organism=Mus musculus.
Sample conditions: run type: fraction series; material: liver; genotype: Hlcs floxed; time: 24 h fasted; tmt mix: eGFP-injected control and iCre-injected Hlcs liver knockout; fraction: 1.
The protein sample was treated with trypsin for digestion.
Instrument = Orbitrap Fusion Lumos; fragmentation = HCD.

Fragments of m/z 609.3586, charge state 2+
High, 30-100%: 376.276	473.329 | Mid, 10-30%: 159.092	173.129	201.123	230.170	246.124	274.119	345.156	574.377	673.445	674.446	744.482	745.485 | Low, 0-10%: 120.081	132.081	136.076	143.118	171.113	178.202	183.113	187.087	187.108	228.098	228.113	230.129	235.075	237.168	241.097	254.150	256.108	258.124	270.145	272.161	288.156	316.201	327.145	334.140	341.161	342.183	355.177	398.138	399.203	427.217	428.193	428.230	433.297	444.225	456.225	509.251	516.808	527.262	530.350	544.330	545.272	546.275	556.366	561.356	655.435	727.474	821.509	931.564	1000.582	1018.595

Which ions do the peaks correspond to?
376.28 y1
473.33 y2
574.38 y3
673.45 y4
744.48 y5
201.12 b2
288.16 b3
545.27 b5
556.37 y3-H2O
655.44 y4-H2O
183.11 b2-H2O
270.15 b3-H2O
456.23 b4-H2O
527.26 b5-H2O
173.13 a2
143.12 int. AV-CO
171.11 int. AV
187.11 int. VS
230.13 int. WA-CO
246.12 int. SW-CO
254.15 int. AVT-H2O
256.11 int. SW-H2O
258.12 int. WA
272.16 int. AVT
274.12 int. SW
327.15 int. SWA-H2O
345.16 int. SWA
444.23 int. VSWA
159.09 immonium W
230.17 cleaved tag

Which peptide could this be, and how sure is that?
TVSWAVTPK[TMT6plex]
How sure: firm